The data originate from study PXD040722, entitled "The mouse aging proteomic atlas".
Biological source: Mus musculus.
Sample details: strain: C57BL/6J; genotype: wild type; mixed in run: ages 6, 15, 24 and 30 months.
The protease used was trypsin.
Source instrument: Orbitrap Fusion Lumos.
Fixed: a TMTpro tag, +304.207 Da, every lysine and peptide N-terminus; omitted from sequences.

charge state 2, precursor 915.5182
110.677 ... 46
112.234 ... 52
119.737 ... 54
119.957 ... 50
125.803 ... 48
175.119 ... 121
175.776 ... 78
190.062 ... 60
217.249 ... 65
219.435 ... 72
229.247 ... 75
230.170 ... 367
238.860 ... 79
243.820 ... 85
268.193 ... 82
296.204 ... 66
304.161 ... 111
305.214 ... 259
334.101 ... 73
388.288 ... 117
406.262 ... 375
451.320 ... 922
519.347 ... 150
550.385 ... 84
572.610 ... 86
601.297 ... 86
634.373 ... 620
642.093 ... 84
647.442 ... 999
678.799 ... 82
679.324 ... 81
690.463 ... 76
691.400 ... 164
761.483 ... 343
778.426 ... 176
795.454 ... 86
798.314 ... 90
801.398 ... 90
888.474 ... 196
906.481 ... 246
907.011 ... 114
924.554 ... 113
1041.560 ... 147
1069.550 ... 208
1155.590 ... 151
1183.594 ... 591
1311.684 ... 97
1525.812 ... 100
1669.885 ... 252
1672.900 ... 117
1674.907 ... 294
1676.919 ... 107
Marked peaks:
ion	m/z
y1 +K	451.320
y2 +V	550.385
y3 +P	647.442
y4 +N	761.483
y5 +Y	924.554
y9	1311.684
b1 +T	406.262
b2 +L	519.347
b3 +D	634.373
b4 +G	691.400
b5 +S	778.426
b6 +Q	906.481
b7 +Y	1069.550
b8 +N	1183.594
b6-18	888.474
a7	1041.560
a8	1155.590
precursor-17^2	907.011
whole tag	305.214
Leading candidate: TLDGSQYNPVK (near certain)
Elemental formula: C69[13C]14H134N16[15N]4O25; Monoisotopic mass: 1829.0180 Da; Explained intensity: 64%; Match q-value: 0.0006; Source protein: Bifunctional coenzyme A synthase (Coasy, Q9DBL7); Observed mass: 1829.022 Da; Termini: one end was not made by the enzyme; Order not fixed by the main ion series: none